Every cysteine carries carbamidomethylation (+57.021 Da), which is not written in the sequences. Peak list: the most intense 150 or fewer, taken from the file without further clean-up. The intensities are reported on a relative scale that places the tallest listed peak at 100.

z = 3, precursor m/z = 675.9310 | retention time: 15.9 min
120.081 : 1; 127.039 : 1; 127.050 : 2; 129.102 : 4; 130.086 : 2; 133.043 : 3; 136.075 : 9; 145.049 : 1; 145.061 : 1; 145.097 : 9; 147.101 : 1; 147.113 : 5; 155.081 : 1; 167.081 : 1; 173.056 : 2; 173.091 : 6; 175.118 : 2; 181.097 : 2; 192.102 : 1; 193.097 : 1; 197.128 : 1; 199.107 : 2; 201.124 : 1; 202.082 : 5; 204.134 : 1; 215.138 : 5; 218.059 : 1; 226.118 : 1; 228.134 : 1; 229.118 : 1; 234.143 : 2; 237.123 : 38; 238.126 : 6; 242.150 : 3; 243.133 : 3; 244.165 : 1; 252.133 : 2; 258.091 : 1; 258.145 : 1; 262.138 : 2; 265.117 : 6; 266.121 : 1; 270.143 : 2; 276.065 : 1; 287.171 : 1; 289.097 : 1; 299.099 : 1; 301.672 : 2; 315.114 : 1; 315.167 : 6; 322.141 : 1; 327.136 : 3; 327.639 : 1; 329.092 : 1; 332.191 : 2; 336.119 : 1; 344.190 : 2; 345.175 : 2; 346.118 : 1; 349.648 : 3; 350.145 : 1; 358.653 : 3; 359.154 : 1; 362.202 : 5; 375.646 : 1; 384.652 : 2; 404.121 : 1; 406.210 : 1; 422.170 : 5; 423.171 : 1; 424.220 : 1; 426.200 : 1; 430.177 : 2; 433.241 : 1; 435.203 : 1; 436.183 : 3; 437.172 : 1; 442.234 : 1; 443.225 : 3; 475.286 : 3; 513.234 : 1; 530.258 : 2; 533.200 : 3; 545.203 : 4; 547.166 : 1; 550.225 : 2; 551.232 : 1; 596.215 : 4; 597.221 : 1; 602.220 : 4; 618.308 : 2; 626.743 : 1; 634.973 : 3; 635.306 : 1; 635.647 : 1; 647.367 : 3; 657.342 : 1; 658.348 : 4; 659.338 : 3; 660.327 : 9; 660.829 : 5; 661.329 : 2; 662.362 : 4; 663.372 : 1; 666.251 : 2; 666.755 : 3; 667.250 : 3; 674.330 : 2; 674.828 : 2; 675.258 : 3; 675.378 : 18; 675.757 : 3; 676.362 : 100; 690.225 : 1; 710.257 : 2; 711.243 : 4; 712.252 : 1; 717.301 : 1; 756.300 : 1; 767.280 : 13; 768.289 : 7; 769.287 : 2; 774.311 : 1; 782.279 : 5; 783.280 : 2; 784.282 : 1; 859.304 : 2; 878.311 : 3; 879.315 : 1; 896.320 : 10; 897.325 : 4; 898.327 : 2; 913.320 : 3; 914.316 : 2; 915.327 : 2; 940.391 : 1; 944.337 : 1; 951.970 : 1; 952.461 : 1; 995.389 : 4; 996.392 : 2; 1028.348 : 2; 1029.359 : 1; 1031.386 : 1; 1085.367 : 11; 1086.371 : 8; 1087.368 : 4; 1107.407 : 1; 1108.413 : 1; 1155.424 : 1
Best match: TAPTACDGPCVEGCQCDK [99%]
PTMs: only the fixed ones; Molecular formula: C77H124N24O32S4; Protein match: Mucin-2 (Fcgbpl1, E9PVG8); Location: 1553-1570; Organism: Mus musculus; Measured neutral mass: 2024.771 Da; Stretches of unproven order: T1-A2, T4-A5, C6-G8
Peak annotations:
y1 147.11
y2 262.14
y3 422.17
y4 550.23
y5 710.26
y6 767.28
y7 896.32
y8 995.39
y9 1155.42
y10++ 626.74
b2 173.09
b3 270.14
b5 442.23
b8 774.31
b10 1031.39
y1-H2O 129.10
y1-NH3 130.09
y4-NH3 533.20
y7-H2O 878.31
b2-H2O 155.08
b3-H2O 252.13
b5-H2O 424.22
b8-H2O 756.30
a2 145.10
a3 242.15
int(GCQ) 346.12
int(QCD) 404.12
int(PTAC) 430.18
int(PTACD) 545.20
int(PTACDG) 602.22
imm C(cam) 133.04
y3 iso1 423.17
y4 iso1 551.23
y6 iso1 768.29
y6 iso2 769.29
y7-H2O iso1 879.32
y7 iso1 897.33
y7 iso2 898.33
y8 iso1 996.39

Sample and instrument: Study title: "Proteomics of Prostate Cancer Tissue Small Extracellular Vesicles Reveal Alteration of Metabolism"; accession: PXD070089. Material from Mus musculus was analysed. Experimental condition: material: prostate tissue small extracellular vesicles; extract: ultracentrifugation with iodixanol density cushion. Digestion enzyme: trypsin. The instrument was Q Exactive HF, and the fragmentation method was HCD.